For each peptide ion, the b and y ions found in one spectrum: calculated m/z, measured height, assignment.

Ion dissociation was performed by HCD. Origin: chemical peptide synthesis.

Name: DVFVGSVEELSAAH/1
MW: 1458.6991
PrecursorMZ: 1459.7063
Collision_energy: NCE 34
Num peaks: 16
156.08 999 y1
215.10 400 b2
227.11 579 y2
298.15 280 y3
362.17 889 b3
385.18 579 y4
461.24 300 b4
498.27 360 y5
518.26 180 b5
605.29 260 b6
627.31 130 y6
704.36 160 b7
756.35 190 y7
833.40 180 b8
962.45 190 b9
999.47 150 y10

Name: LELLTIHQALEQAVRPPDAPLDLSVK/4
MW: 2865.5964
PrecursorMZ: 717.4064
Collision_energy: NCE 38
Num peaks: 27
147.11 390 y1
243.13 999 b2
246.18 180 y2
333.21 170 y3
356.22 150 b3
386.23 30 y7^2
446.30 250 y4
561.32 70 y5
654.37 70 y12^2
703.90 40 y13^2
728.73 90 y20^3
739.42 60 y14^2
769.43 40 b21^3
771.46 110 y7
803.45 110 y15^2
842.50 150 y8
845.47 30 b23^3
867.97 50 y16^2
907.50 40 b25^3
957.53 30 y9
960.03 170 y18^2
1019.59 90 b9
1024.06 110 y19^2
1054.58 50 y10
1092.59 50 y20^2
1151.63 100 y11
1307.73 40 y12

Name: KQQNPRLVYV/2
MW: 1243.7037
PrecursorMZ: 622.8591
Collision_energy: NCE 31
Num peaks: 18
118.09 50 y1
257.16 110 b2
281.15 280 y2
376.71 100 b6^2
385.22 70 b3
433.25 100 b7^2
482.79 320 b8^2
499.26 40 b4
558.81 20 y9^2
564.32 250 b9^2
649.40 30 y5
746.46 539 y6
752.42 40 b6
860.50 380 y7
865.50 50 b7
964.57 210 b8
988.56 999 y8
1116.62 679 y9

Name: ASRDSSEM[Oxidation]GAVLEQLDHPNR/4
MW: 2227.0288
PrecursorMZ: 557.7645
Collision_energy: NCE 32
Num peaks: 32
159.08 20 b2
175.12 120 y1
262.14 100 y4^2
289.16 30 y2
315.18 10 b3
367.16 80 b7^2
374.53 20 y9^3
376.20 60 y6^2
386.21 759 y3
430.20 100 b4
440.23 150 y7^2
440.68 150 b8^2
469.19 250 b9^2
499.25 70 y13^3
504.75 350 y8^2
517.24 140 b5
523.27 669 y4
542.26 350 y14^3
561.29 999 y9^2
604.27 320 b6
610.82 739 y10^2
638.30 350 y5
646.34 160 y11^2
674.85 709 y12^2
733.31 829 b7
748.37 70 y13^2
751.38 290 y6
879.44 250 y7
937.37 160 b9
1008.49 300 y8
1107.47 30 b11
1121.57 120 y9

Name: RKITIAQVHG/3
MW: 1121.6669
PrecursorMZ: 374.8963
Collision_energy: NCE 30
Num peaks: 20
199.65 50 b3^2
213.10 999 y2
250.17 70 b4^2
256.13 20 y5^2
285.20 190 b2
306.71 40 b5^2
312.17 330 y3
312.68 10 y6^2
342.23 20 b6^2
398.29 200 b3
406.26 40 b7^2
440.23 120 y4
455.80 20 b8^2
499.34 290 b4
511.26 849 y5
612.42 30 b5
624.35 130 y6
683.46 40 b6
725.39 50 y7
811.51 100 b7

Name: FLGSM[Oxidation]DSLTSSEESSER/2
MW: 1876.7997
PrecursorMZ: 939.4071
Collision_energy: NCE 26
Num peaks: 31
175.12 80 y1
261.16 170 b2
304.16 50 y2
318.18 60 b3
391.19 110 y3
405.21 50 b4
478.23 240 y4
552.25 80 b5
607.27 210 y5
667.28 140 b6
736.31 220 y6
737.30 80 y13^2
754.31 90 b7
780.82 120 y14^2
809.33 490 y15^2
823.34 330 y7
865.87 190 y16^2
867.39 180 b8
910.37 729 y8
968.44 100 b9
1011.42 999 y9
1055.47 40 b10
1124.51 290 y10
1142.50 10 b11
1211.54 250 y11
1271.55 40 b12
1326.57 290 y12
1400.59 30 b13
1473.60 80 y13
1560.63 30 y14
1617.65 130 y15

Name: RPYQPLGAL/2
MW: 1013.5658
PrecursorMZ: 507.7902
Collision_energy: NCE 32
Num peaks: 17
132.10 519 y1
203.14 190 y2
254.16 110 b2
260.16 50 y3
273.15 240 b4^2
321.67 210 b5^2
373.24 10 y4
378.21 40 b6^2
406.72 190 b7^2
417.22 70 b3
442.24 80 b8^2
470.30 110 y5
545.28 999 b4
642.34 20 b5
755.42 390 b6
812.44 709 b7
883.48 420 b8